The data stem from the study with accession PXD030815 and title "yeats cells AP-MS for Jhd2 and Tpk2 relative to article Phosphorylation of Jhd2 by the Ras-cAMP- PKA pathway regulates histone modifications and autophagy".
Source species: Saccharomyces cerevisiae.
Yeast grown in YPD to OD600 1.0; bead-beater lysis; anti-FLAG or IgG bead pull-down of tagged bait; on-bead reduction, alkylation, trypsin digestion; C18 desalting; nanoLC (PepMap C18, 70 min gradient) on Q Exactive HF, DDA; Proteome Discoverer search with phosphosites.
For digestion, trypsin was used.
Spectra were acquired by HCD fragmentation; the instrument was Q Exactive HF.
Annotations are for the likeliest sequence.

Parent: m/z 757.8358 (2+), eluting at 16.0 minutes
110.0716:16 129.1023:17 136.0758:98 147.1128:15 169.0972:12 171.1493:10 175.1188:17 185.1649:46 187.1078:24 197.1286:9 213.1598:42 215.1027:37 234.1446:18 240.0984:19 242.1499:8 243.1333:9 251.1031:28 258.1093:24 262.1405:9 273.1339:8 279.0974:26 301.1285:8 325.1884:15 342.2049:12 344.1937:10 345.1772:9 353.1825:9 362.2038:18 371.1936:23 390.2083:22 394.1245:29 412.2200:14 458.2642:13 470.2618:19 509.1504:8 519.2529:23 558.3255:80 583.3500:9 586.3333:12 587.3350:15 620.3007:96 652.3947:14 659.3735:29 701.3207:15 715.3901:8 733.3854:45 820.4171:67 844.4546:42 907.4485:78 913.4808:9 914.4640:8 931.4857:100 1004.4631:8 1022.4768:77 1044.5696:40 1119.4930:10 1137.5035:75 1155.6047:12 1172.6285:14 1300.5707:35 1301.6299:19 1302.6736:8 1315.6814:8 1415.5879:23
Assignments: 136.0758: immonium Y; 175.1188: y1; 187.1078: a2; 215.1027: b2; 251.1031: int. DY-CO; 279.0974: int. DY; 390.2083: y3; 394.1245: int. DYD; 509.1504: int. DYDD; 519.2529: y4; 620.3007: y5; 733.3854: y6; 820.4171: y7; 907.4485: y8; 1004.4631: y9-H2O; 1022.4768: y9; 1119.4930: y10-H2O; 1137.5035: y10; 1300.5707: y11; 1415.5879: y12
Sequences that fit:
1) VDYDDSSITENTR | 0.99
Monoisotopic mass: 1513.6532 Da; Precursor error: +2.5 ppm; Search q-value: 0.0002; Protein: Phosphoenolpyruvate carboxykinase (ATP) (PCK1, P10963); Residues: 324-336; Organism: Saccharomyces cerevisiae; Neutral mass: 1513.657 Da; Cleavage: one end was not made by the enzyme; Order not fixed by the main ion series: N11-T12